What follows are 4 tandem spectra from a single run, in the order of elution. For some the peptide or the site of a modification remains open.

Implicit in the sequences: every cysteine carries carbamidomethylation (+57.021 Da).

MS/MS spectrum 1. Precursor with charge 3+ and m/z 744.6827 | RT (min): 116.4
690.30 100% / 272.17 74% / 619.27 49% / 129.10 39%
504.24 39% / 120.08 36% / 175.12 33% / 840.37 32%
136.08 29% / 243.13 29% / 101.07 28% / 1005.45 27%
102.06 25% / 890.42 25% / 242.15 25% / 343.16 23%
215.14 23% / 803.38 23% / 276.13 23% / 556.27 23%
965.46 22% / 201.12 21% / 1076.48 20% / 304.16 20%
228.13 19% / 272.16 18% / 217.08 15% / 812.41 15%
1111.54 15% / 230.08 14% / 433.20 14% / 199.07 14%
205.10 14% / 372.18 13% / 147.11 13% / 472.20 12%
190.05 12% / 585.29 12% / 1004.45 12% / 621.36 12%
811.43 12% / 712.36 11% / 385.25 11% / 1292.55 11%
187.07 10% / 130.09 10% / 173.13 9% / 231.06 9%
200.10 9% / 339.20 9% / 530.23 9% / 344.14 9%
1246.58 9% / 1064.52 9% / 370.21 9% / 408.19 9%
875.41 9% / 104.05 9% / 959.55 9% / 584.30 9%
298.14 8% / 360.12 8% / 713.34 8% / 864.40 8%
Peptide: N[Deamidated]DLQLQVQSEADSLADAEER
ID confidence: likely
Alternative assignments: NDLQ[Deamidated]LQVQSEADSLADAEER - unlikely
The peaks do not settle the modification site.
Matched peaks under the best match:
175.12 y1
304.16 y2
433.20 y3
504.24 y4
619.27 y5
690.30 y6
803.38 y7
890.42 y8
1005.45 y9
1076.48 y10
1292.55 y12
231.06 b2
344.14 b3
472.20 b4
585.29 b5
713.34 b6
812.41 b7
272.16 internal SLA
370.21 internal QLQ
101.07 immonium Q
102.06 immonium E

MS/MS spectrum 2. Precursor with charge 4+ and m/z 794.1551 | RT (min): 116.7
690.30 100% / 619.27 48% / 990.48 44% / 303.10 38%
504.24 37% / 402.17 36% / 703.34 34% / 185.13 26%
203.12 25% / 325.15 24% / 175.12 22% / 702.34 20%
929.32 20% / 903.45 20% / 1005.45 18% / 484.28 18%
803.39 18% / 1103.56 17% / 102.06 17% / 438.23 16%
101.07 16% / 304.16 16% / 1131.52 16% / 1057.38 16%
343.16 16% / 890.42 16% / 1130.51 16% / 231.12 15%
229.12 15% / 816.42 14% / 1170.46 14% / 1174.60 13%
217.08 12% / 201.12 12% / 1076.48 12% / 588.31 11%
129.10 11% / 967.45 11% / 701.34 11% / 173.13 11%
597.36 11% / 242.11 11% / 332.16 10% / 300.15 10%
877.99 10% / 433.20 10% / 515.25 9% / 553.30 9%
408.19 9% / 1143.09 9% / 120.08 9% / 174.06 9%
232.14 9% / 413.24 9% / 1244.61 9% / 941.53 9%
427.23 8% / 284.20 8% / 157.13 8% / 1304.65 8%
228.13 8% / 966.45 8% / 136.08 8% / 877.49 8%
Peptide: MVTLLKEKNDLQLQVQSEADSLADAEER
ID confidence: confident
Matched peaks:
175.12 y1
304.16 y2
433.20 y3
504.24 y4
619.27 y5
690.30 y6
803.39 y7
890.42 y8
1005.45 y9
1076.48 y10
231.12 b2
332.16 b3
877.49 b15(2+)
941.53 b16(2+)
203.12 a2
300.15 internal LAD
343.16 internal NDL
101.07 immonium Q
102.06 immonium E
877.99 b15(2+) M+1

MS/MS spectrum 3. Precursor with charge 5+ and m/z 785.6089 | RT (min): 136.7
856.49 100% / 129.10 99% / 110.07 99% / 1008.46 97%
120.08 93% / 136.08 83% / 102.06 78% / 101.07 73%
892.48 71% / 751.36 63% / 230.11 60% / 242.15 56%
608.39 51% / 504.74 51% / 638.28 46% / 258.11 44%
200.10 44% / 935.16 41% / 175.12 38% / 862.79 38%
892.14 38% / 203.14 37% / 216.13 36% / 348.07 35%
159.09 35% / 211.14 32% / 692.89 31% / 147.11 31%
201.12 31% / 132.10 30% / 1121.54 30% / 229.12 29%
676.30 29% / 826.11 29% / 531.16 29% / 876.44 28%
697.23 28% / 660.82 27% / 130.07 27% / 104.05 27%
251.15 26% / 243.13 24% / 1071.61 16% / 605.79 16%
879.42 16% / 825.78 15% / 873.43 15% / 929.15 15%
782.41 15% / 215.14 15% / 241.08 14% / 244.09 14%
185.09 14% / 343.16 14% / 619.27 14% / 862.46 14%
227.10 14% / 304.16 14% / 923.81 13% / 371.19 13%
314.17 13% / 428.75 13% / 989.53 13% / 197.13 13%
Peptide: LHEEEIQELQAQIQEQHVQIDVDVSKPDLTAALR as its M+1 isotope
ID confidence: probable
Matched peaks:
175.12 y1
856.49 y8
428.75 y8(2+)
1071.61 y10
692.89 y13(2+)
825.78 y22(3+)
892.14 y24(3+)
251.15 b2
638.28 b5
751.36 b6
879.42 b7
1008.46 b8
504.74 b8(2+)
1121.54 b9
660.82 b11(2+)
862.46 y16-NH3(2+)
314.17 internal VDV
371.19 internal EIQ
101.07 immonium Q
102.06 immonium E
110.07 immonium H
826.11 y22(3+) M+1
892.48 y24(3+) M+1

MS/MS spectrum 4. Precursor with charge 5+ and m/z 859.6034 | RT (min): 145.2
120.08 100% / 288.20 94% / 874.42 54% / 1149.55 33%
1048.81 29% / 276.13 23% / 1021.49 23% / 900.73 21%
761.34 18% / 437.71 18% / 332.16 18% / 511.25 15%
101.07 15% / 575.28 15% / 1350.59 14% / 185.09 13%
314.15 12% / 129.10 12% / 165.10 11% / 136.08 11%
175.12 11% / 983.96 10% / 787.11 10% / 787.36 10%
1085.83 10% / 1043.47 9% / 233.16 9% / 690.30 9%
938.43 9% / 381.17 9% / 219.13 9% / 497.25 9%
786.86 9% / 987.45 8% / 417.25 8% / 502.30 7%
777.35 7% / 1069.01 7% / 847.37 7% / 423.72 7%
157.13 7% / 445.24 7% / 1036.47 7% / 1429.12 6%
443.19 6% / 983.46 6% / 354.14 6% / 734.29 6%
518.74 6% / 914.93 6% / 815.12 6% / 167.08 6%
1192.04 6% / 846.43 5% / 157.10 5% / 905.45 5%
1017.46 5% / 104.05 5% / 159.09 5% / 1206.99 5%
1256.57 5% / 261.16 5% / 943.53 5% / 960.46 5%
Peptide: FRCPEALFQPSFLGMESCGIHETTFNSIMKCDVDIR as its M+1 isotope
ID confidence: probable
Matched peaks:
175.12 y1
288.20 y2
502.30 y4
777.35 y6
905.45 y7
914.93 y15(2+)
983.46 y16(2+)
1192.04 y20(2+)
1256.57 y21(2+)
1350.59 y23(2+)
900.73 y23(3+)
938.43 y24(3+)
987.45 y25(3+)
690.30 b5
761.34 b6
381.17 b6(2+)
874.42 b7
437.71 b7(2+)
1021.49 b8
511.25 b8(2+)
1149.55 b9
575.28 b9(2+)
1048.81 b27(3+)
157.10 internal PS-CO
167.08 internal PS-H2O
185.09 internal PS
233.16 internal LF-CO
261.16 internal LF
276.13 internal FQ
314.15 internal PSF-H2O
332.16 internal PSF
445.24 internal PSFL
101.07 immonium Q
104.05 immonium M
120.08 immonium F
983.96 y16(2+) M+1

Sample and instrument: The origin of the sample is Homo sapiens. Sample details: method: strong cation exchange fractionation; extract: strong cation exchange peptide fraction; fraction: SCX fraction 2. Proteolytic enzyme: trypsin. Ion dissociation was performed by HCD.